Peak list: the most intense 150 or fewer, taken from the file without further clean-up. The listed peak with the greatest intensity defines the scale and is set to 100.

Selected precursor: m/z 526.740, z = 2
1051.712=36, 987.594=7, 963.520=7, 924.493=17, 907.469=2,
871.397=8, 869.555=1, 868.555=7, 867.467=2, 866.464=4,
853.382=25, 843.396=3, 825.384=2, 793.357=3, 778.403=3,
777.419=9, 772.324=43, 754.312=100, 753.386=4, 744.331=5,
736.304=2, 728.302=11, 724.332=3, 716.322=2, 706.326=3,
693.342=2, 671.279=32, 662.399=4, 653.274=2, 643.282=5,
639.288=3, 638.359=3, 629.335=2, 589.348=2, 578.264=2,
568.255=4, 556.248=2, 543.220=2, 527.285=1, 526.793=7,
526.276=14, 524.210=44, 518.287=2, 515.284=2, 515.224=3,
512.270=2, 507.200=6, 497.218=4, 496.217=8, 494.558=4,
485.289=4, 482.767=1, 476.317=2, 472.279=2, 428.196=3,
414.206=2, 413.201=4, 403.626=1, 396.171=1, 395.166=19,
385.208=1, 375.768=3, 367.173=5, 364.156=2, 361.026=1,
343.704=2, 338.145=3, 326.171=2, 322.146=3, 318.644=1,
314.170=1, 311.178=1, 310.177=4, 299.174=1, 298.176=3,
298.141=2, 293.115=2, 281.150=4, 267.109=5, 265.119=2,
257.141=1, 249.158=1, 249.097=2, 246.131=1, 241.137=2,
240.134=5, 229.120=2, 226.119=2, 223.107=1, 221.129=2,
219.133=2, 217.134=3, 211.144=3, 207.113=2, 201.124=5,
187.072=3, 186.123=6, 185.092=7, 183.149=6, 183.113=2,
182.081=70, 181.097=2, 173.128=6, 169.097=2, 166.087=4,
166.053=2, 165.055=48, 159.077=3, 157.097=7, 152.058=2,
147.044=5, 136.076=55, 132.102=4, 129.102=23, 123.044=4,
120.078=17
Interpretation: DAAHEFTVY 99%
Modified residues: none
Share of listed intensity explained: 53%
From protein: BOS complex subunit NCLN (NCLN, Q969V3)
Protein's organism: Homo sapiens
Order not fixed by the main ion series: D1-A2, A3-H4
What each peak is:
y1 182.081
y2 281.150
b2 187.072
b4 395.166
b5 524.210
b6 671.279
b7 772.324
b8 871.397
b6-H2O 653.274
b7-H2O 754.312
b8-H2O 853.382
a2 159.077
a4 367.173
a5 496.217
a6 643.282
a7 744.331
a8 843.396
int. TV-CO 173.128
int. TV-H2O 183.113
int. TV 201.124
int. HE-H2O 249.097
int. HE 267.109
int. AHE 338.145
int. HEFT 515.224
Imm-Y 136.076
b4 iso1 396.171
a5 iso1 497.218

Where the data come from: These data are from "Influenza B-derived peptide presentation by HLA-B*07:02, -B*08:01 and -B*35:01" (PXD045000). Biological source: Homo sapiens. The sample: strain: C1R.B*35:01; material: B-lymphoblastoid cells; genotype: transfected with HLA-B*35:01; treatment: uninfected; extract: HLA class I peptides immunopurified with W6/32 antibody; fraction: pool 7. The analysis was done without digesting the sample with a protease. Mass spectrometer: Q Exactive.